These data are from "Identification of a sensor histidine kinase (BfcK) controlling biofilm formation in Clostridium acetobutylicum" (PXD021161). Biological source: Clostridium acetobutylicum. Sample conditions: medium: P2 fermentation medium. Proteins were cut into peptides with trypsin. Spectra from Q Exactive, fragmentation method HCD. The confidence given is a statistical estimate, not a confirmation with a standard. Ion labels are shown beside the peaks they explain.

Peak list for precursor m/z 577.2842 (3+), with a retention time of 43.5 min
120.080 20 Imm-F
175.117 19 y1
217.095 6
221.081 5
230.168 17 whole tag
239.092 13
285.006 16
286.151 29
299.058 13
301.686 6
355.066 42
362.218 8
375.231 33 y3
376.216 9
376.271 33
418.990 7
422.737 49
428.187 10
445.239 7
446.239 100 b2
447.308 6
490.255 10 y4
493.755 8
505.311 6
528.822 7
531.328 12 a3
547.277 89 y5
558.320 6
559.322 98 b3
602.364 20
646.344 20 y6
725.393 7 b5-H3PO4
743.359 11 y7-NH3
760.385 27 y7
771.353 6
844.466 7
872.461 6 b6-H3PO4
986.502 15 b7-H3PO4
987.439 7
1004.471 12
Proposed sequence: (tmt)-TDLPS(ph)FNVGDTVR - high, 99%
Modified residues: a TMT 6/10/11-plex tag on the N-terminus and phosphorylation on S5 | Monoisotopic mass: 1728.8287 Da | Error: +1.2 ppm | Intensity explained: 59% | Cleavages seen: 8 of 12 | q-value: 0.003 | From protein: Large ribosomal subunit protein bL19 (rplS, Q97I93) | Species: Clostridium acetobutylicum